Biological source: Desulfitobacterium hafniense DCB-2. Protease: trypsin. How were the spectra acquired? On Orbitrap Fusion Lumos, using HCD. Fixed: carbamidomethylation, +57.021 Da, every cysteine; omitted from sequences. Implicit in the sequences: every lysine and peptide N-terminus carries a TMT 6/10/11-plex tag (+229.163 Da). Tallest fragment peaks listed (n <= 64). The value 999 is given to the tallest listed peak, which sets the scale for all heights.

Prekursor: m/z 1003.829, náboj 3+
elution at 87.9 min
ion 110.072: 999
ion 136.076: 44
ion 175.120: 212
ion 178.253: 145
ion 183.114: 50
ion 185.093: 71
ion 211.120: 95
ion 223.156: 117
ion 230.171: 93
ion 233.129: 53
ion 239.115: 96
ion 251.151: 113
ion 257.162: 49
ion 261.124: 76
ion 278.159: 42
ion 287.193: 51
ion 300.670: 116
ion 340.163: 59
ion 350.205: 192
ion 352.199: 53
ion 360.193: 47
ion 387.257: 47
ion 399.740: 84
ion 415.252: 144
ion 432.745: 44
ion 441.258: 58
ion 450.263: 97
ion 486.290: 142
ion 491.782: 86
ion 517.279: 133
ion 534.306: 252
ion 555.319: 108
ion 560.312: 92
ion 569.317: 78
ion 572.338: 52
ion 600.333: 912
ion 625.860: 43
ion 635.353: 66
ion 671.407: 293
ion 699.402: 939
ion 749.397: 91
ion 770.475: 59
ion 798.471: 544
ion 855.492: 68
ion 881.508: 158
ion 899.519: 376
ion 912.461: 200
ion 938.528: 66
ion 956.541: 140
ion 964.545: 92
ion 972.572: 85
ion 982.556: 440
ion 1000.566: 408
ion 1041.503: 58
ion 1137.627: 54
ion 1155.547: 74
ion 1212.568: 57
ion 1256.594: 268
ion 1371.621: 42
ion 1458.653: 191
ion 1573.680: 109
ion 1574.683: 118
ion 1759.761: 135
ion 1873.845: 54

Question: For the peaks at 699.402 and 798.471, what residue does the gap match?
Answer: It works out to 99.069, which fits valine (V) (residue mass 99.068).

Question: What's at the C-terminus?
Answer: Arginine (R)

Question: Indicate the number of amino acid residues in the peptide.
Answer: It has 24 residues.

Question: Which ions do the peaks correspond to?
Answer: [(110.07, "H immonium"), (136.08, "Y immonium"), (175.12, "y1"), (211.12, "int. TH-CO"), (223.16, "int. HL-CO"), (230.17, "intact tag"), (233.13, "int. PY-CO"), (239.12, "int. TH"), (251.15, "int. HL"), (257.16, "y2-NH3"), (261.12, "int. PY"), (287.19, "b1"), (340.16, "int. TTH"), (352.20, "int. THL"), (360.19, "int. PYV"), (387.26, "a2"), (415.25, "b2"), (486.29, "b3"), (517.28, "y4-NH3"), (534.31, "y4"), (560.31, "b9-H2O^2+"), (569.32, "b9^2+"), (572.34, "a4"), (600.33, "b4"), (625.86, "b10^2+"), (635.35, "y5"), (671.41, "a5"), (699.40, "b5"), (749.40, "y6"), (770.48, "a6"), (798.47, "b6"), (881.51, "b7-H2O"), (899.52, "b7"), (912.46, "y7"), (972.57, "a8"), (982.56, "b8-H2O"), (1000.57, "b8"), (1041.50, "y8"), (1137.63, "b9"), (1155.55, "y9"), (1256.59, "y10"), (1371.62, "y11"), (1458.65, "y12"), (1573.68, "y13"), (1574.68, "y13 isotope"), (1759.76, "y14")]

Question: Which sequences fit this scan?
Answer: GQANVVTTHLWDSDTNEYNTPYVR, probability 99%